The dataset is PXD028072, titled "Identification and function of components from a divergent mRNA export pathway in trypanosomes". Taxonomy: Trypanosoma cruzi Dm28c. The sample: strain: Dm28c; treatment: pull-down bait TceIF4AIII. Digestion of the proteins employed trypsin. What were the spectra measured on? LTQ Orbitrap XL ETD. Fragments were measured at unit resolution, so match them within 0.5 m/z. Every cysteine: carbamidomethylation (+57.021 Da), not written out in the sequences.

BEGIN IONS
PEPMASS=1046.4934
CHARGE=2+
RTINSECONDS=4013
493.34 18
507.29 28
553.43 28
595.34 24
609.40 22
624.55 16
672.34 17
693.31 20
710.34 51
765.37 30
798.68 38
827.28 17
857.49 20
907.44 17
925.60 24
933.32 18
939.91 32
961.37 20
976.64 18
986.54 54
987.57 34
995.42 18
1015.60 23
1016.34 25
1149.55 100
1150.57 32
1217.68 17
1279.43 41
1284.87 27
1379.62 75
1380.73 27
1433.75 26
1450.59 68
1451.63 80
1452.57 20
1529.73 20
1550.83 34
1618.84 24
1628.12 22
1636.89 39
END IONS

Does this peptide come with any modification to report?
No, there is none to report.

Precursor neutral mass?
2090.972 Da, the result of (m/z minus 1.00728) times 2.

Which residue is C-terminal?
Lysine (K)

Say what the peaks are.
1149.55 [y9], 1379.62 [y11], 1450.59 [y12], 986.54 [y8], 710.34 [y6], 1636.89 [y14], 987.57 [y8 M+1], 1150.57 [y9 M+1], 939.91 [y17++], 1380.73 [y11 M+1], 1618.84 [y14-H2O], 925.60 [b10-H2O], 595.34 [y5], 857.49 [y7], 693.31 [y6-NH3], 1217.68 [b12-H2O], 624.55 [b7-H2O]

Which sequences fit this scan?
TLLGASVATEYEFDEFDGK
How sure: 0.99

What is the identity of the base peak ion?
m/z 1149.55 is labelled y9, which refers to the last 9 residues (YEFDEFDGK), charge 1+.

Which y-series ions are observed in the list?
y5, y6, y7, y8, y9, y11, y12, y14 and y17.

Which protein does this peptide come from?
Large ribosomal subunit protein uL10 (P26796), residues 254 to 272; the same sequence is also encoded elsewhere (other genes: 4).